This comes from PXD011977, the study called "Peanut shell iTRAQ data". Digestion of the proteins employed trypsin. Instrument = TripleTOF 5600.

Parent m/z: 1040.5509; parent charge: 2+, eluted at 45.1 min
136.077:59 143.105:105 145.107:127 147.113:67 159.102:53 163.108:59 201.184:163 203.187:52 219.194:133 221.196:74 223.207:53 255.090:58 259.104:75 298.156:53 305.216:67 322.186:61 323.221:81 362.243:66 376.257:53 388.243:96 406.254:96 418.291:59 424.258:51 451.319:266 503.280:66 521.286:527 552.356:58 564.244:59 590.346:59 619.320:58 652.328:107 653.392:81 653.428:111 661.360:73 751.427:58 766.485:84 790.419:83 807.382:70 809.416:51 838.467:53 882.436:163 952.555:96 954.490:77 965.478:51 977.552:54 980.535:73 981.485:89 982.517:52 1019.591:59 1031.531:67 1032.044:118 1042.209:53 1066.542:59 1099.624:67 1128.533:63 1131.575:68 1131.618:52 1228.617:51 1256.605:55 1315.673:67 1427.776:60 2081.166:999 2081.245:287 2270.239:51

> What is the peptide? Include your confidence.
(itraq8)-TN(deam)MVMVFGEITTK(itraq8)
P(correct): 99%
Alternative assignments: none close

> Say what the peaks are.
406.254 [b1], 451.319 [y1], 503.280 [b2-H2O], 521.286 [b2], 552.356 [y2], 652.328 [b3], 766.485 [y4], 882.436 [b5], 952.555 [y6], 981.485 [b6], 1032.044 [parent-NH3^2], 1099.624 [y7]

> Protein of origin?
S-adenosylmethionine synthase (Ahy_A06g028462, A0A445CR31), residues 51 to 63; it is shared, with other genes numbering 8.